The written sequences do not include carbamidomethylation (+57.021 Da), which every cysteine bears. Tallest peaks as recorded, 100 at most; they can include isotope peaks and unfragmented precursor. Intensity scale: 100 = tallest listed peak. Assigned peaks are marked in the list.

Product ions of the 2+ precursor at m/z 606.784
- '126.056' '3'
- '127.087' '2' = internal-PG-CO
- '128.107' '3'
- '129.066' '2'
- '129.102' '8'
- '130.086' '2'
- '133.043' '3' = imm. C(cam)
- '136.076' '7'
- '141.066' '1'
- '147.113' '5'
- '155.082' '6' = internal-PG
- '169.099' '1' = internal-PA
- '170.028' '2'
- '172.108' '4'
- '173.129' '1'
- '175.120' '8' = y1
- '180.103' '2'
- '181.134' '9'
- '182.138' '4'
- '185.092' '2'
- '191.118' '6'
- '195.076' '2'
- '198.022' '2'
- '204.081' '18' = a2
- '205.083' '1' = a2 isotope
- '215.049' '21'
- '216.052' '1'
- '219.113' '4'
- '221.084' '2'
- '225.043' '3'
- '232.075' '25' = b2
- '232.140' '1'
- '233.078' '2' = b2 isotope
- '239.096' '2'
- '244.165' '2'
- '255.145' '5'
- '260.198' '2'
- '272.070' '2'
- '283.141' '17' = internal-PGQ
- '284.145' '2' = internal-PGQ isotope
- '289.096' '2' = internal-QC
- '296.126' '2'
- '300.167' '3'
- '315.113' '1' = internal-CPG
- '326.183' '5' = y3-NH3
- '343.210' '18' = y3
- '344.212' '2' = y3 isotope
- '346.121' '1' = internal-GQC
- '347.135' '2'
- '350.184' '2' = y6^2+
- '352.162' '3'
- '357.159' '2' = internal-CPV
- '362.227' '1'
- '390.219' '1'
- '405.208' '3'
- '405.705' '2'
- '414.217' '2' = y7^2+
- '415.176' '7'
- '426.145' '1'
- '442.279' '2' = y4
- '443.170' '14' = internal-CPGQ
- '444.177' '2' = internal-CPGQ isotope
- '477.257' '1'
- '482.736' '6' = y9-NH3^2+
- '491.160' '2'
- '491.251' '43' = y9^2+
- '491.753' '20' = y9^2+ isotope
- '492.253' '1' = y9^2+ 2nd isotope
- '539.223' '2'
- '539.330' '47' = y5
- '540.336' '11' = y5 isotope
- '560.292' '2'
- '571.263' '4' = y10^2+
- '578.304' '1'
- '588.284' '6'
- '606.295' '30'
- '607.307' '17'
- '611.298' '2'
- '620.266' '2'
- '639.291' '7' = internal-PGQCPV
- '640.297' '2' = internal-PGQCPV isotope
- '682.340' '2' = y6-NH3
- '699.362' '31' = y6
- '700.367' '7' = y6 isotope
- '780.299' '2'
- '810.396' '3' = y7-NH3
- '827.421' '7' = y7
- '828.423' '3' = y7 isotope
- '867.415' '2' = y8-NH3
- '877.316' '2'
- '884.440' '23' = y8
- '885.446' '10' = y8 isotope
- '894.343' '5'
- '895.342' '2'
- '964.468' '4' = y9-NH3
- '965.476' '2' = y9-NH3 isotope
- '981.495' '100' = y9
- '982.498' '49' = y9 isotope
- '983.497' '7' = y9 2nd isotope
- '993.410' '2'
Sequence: ACPGQCPVPAR
Chance of being right: 0.99
Chemical formula: C49H81N17O15S2
Backbone bonds with an ion: 9 of 10
Neutral mass: 1211.553 Da
Residues whose order the peaks leave open: P9-A10

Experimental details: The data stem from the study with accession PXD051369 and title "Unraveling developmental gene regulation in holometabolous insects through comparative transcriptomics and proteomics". Sample from Bombyx mori. The sample: material: whole animal; time: egg, freshly laid (white); stage: egg. Protease for the digest: trypsin. The instrument was Orbitrap Exploris 480, and the fragmentation method was HCD.